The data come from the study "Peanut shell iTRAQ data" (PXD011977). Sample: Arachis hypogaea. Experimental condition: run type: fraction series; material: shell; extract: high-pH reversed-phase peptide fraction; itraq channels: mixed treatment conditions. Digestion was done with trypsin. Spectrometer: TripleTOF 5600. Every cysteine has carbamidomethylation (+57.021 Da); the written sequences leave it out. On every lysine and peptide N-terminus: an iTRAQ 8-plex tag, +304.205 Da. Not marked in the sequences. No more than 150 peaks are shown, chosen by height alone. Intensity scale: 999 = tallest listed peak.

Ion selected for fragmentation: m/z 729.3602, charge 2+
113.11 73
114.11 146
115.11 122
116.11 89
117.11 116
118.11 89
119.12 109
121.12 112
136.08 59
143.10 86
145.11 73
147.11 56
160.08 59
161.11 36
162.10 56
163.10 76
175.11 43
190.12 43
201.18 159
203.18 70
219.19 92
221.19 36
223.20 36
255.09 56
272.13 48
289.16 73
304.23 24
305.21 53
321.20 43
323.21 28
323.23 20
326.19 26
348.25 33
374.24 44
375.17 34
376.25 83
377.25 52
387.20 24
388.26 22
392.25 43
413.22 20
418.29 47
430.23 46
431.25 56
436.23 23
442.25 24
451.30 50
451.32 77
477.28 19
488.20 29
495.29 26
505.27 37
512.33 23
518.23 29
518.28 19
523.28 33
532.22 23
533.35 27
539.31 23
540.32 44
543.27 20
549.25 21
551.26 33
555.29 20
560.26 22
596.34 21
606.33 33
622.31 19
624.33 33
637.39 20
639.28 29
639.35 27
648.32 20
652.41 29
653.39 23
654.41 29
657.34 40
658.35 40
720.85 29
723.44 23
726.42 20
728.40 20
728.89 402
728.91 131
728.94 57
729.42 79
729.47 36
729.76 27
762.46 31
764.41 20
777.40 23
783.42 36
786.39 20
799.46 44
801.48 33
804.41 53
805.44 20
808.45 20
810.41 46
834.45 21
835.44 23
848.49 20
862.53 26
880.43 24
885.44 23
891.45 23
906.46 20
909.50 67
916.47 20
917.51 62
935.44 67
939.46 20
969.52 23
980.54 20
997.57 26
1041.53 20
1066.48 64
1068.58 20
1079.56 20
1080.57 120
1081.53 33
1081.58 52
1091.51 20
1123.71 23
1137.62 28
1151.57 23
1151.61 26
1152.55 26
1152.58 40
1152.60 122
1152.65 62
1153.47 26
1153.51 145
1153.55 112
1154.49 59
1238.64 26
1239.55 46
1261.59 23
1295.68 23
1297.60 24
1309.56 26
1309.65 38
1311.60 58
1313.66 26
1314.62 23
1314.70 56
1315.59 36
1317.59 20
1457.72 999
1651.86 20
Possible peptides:
#1 SMTWVMENR: probable
Calculated monoisotopic mass: 1456.7110 Da
Mass error: -3.5 ppm
Cleavages seen: 6 of 8
Residues the ladder does not order: M6-E7, N8-R9
Assignments: y2 289.16, y4 549.25, y5 648.32, y7 935.44, y8 1066.48, b1 392.25, b2 523.28, b3 624.33, b4 810.41, b5 909.50, y2-NH3 272.13, y4-NH3 532.22, b2-H2O 505.27, b3-H2O 606.33, b7-H2O 1151.57, a2 495.29, a3 596.34, prec-NH3 2+ 720.85, prec 1457.72, tag reporter 113.11, tag reporter 114.11, tag reporter 115.11, tag reporter 116.11, tag reporter 117.11, tag reporter 118.11, tag reporter 119.12, tag reporter 121.12